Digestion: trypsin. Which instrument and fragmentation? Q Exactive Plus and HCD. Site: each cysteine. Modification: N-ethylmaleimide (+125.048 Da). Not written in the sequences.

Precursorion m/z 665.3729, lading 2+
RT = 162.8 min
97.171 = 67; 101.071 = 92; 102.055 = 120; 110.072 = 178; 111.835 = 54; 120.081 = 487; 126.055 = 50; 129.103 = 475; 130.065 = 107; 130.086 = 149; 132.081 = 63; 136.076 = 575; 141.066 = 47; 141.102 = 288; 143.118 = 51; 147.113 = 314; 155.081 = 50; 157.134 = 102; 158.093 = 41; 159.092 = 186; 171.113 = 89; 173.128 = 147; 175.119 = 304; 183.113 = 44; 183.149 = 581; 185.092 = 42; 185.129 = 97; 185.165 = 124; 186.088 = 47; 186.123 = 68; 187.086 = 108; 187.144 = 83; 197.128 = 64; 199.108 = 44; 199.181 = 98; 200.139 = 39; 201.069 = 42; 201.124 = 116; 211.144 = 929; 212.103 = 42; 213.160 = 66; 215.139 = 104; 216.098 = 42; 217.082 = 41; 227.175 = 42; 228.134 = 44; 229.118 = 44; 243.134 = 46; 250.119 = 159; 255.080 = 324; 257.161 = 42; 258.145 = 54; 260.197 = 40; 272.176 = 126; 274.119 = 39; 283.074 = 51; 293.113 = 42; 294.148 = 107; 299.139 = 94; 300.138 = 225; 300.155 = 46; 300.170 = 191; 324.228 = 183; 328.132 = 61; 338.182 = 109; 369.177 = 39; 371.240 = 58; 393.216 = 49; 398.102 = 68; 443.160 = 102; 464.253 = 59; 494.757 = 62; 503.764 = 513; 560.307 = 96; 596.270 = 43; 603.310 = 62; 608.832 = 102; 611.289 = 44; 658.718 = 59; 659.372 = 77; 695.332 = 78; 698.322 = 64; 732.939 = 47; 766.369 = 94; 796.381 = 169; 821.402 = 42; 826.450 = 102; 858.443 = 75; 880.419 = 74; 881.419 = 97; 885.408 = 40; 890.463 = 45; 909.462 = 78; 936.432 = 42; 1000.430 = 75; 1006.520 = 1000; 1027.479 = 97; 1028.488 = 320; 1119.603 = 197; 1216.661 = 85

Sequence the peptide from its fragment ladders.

A neutral mass of 1328.731 Da follows from the precursor at m/z 665.3729 with charge 2+.

In the y series, reading runs from the C-terminus and begins at water plus a proton (19.018):
y1 175.119: +156.101 = R
y2 338.182: +163.063 = Y
y4 596.270: +258.088 = a gap consistent with E + E
y5 695.332: +99.062 = V
y6 796.381: +101.049 = T
y7 909.462: +113.081 = L/I
y8 1006.520: +97.058 = P
y9 1119.603: +113.083 = L/I
y10 1216.661: +97.058 = P
Between the last y ion and the whole peptide (MH+): 113.08 = L/I

With a proton (1.007) as the starting point, the b ladder from the N-terminus reads:
b2 211.144: +210.137 = perhaps L/I + P (order unknown)
b3 324.228: +113.084 = L/I

Partial sequence: LPLPLTV(258.088 Da)YR. Mass does not tell L from I, so L stands for either.

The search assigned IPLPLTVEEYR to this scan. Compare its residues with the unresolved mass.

EE accounts for the 258.088 gap (calc. 258.085).
The whole peptide comes to 1328.734 Da, against 1328.731 measured.

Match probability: 0.99
Interpreted peaks:
102.055 immonium E
136.076 immonium Y
158.093 y1-NH3
175.119 y1
183.149 a2
211.144 b2
324.228 b3
338.182 y2
494.757 y8-H2O++
503.764 y8++
560.307 y9++
596.270 y4
608.832 y10++
695.332 y5
796.381 y6
909.462 y7
1006.520 y8
1119.603 y9
1216.661 y10
Likely co-fragmented peptide: CVDWSM[Oxidation]AVM[Oxidation]K, 2+, precursor 663.78. Ions: y1 147.113, y2 294.148, b2 328.132, y3 393.216, b3 443.160, y4 464.253, y5 611.289, y6 698.322